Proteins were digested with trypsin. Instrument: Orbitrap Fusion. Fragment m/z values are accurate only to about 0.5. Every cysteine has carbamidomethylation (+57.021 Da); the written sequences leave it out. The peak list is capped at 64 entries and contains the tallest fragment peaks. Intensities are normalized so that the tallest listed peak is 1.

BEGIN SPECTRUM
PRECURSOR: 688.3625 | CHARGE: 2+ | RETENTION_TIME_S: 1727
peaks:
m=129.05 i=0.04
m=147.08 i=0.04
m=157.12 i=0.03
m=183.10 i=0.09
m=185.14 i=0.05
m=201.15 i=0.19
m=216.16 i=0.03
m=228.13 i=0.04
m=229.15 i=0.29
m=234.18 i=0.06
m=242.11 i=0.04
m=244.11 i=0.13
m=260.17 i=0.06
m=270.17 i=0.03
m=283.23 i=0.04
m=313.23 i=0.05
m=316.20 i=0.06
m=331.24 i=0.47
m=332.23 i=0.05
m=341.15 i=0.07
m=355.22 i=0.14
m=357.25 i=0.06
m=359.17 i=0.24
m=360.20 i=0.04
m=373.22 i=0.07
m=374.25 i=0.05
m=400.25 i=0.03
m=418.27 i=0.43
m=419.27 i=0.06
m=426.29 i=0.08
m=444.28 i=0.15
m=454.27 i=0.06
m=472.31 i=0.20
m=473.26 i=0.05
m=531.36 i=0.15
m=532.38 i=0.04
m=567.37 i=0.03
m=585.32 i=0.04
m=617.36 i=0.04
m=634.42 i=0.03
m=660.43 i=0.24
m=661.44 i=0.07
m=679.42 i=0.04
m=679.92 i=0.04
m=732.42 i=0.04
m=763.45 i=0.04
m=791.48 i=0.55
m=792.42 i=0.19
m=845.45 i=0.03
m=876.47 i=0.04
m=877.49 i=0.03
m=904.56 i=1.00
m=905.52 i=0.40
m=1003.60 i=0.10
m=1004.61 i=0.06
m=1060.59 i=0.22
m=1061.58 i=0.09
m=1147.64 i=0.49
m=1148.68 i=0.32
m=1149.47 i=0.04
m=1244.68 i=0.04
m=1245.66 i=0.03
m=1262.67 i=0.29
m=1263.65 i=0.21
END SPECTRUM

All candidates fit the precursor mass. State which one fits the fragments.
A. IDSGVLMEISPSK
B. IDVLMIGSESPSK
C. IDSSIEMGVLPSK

Best fit: A
Matched fragment ions of the b and y series: 18 for A, 8 for B and 9 for C.

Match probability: 0.99
Fragment annotation:
129.05  y1-H2O
147.08  y1
201.15  a2
216.16  y2-H2O
229.15  b2
234.18  y2
313.23  y3-H2O
316.20  b3
331.24  y3
355.22  b4-H2O
373.22  b4
400.25  y4-H2O
418.27  y4
419.27  y4 isotope
444.28  a5
454.27  b5-H2O
472.31  b5
473.26  b5 isotope
531.36  y5
532.38  y5 isotope
567.37  b6-H2O
585.32  b6
660.43  y6
661.44  y6 isotope
679.42  parent-H2O^2
791.48  y7
792.42  y7 isotope
845.45  b8
904.56  y8
905.52  y8 isotope
1003.60  y9
1004.61  y9 isotope
1060.59  y10
1061.58  y10 isotope
1147.64  y11
1148.68  y11 isotope
1244.68  y12-H2O
1262.67  y12
1263.65  y12 isotope